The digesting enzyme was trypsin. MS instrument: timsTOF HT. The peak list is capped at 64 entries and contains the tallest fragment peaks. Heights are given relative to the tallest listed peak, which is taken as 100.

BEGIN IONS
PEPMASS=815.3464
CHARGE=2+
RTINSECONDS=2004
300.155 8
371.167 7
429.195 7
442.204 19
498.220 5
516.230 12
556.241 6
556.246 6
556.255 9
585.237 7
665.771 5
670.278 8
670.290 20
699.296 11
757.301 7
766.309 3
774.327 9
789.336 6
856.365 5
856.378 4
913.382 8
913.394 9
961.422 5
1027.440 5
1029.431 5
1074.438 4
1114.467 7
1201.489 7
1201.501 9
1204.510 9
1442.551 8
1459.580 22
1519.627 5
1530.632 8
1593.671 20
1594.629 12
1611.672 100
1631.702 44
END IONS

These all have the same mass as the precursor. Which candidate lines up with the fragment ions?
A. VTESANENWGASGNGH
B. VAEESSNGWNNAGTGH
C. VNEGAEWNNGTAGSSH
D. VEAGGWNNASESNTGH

Candidate B. b and y ions matched in the spectrum: 1 for A, 17 for B, 1 for C and 3 for D.

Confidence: 0.99
Annotation: b3 at 300.155 | y4 at 371.167 | b4 at 429.195 | y5 at 442.204 | b5-H2O at 498.220 | b5 at 516.230 | y6 at 556.246 | y13++ at 665.771 | y7 at 670.290 | b7-H2O at 699.296 | b8-NH3 at 757.301 | b8 at 774.327 | y8 at 856.365 | y9 at 913.394 | y10 at 1027.440 | b10 at 1074.438 | y11 at 1114.467 | y12 at 1201.501 | y14-NH3 at 1442.551 | y14 at 1459.580 | y15 at 1530.632